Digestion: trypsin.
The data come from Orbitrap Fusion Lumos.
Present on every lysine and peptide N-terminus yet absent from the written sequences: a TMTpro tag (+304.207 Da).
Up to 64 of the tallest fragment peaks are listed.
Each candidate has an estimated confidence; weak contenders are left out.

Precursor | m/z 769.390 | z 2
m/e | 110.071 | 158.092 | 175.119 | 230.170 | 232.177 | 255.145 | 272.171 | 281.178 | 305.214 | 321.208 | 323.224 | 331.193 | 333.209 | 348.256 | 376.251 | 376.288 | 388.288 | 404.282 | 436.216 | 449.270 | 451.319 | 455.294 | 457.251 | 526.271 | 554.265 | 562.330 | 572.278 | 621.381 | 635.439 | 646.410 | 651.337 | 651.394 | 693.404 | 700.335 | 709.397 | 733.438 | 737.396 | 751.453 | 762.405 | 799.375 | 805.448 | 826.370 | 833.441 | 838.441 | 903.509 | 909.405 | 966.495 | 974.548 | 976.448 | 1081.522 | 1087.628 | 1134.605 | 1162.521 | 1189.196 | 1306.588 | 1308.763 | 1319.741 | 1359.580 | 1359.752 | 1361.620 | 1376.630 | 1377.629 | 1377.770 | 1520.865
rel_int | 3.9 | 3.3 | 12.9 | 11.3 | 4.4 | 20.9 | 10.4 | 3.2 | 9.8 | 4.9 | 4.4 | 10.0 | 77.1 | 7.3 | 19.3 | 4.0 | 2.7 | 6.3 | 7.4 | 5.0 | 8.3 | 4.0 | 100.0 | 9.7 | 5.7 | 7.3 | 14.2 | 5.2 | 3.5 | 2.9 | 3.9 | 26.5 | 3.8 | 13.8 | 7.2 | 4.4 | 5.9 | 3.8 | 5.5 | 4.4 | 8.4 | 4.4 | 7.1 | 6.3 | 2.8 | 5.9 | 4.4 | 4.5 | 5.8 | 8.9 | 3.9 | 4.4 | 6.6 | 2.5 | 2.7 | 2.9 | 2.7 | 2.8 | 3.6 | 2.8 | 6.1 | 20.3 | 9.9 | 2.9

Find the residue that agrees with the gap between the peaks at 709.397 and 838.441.
The spacing of 129.044 matches glutamate (E), whose residue mass is 129.043.

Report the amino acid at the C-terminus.
Arginine (R)

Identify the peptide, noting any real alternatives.
AWFEGAN(deam)GQPR
Confidence in the match: 99%

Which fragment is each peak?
[(457.25, "y4"), (255.15, "y2-17"), (376.25, "b1"), (572.28, "y5"), (700.34, "y7"), (175.12, "y1"), (272.17, "y2"), (305.21, "whole tag"), (1081.52, "b7"), (348.26, "a1"), (562.33, "b2"), (709.40, "b3"), (1162.52, "y10"), (838.44, "b4"), (976.45, "y9"), (966.50, "b6"), (158.09, "y1-17")]